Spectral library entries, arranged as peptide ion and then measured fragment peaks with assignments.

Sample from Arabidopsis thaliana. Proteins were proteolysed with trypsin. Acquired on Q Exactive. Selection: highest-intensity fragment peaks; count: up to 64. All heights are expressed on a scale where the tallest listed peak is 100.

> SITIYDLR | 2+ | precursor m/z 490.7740
147.11 1
158.09 1 y1-NH3+
173.13 69 a2+
175.12 5 y1+
187.14 19 IT-CO internal
199.18 5
201.12 13 b2+
215.14 5 IT internal
244.09 1
263.14 2
266.16 1
270.14 3
271.18 2 y2-NH3+
284.16 8 b3-H2O+
288.20 48 y2+
297.19 1
302.17 5 b3+
340.19 1 y5++
348.20 1
357.17 2
369.25 3
375.22 1
391.89 1
397.25 2 b4-H2O+
403.23 5 y3+
438.25 2 y7-H2O++
466.81 1
470.26 1
481.77 2 parent-H2O++
494.31 5
503.50 1
549.26 2 y4-NH3+
563.28 2
566.29 36 y4+
623.33 1
679.37 21 y5+
730.44 2
735.38 2
736.40 3
753.38 5
762.42 1
780.42 100 y6+
790.40 2
832.50 1
856.40 1
868.45 7
981.55 2
Match probability: 0.99

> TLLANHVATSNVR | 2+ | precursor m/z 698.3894
143.12 4
147.11 8
157.13 8 LA-CO internal
159.09 9
162.39 5
175.12 23 y1+
185.13 9 LA internal
187.14 58 a2+
212.10 5
215.14 43 b2+
217.13 14
225.04 8
230.15 10
235.08 5
237.13 6 HV internal
239.09 15
243.13 5
244.16 16
245.13 7
252.11 10 NH internal
282.64 6
295.10 7
299.17 6 LAN internal
327.20 18
328.22 22 b3+
422.22 7
425.41 6
442.24 17 y8++
448.26 11
474.27 19
475.26 10 y4+
477.24 8
490.75 8 y9-NH3++
499.26 15 y9++
534.78 34 y10++
576.31 21 y5+
582.81 11 y11-NH3++
591.32 86 y11++
604.75 9
647.35 99 y6+
650.36 26 b6+
654.39 15
658.33 8
681.42 8
689.88 79 parent-NH3++
746.42 63 y7+
749.43 17 b7+
754.42 12
756.39 9
838.50 18
883.47 43 y8+
922.51 100
997.52 64 y9+
1054.44 23
1068.55 55 y10+
1079.51 9
1153.52 32
1181.63 26 y11+
1208.50 10
Match probability: 0.99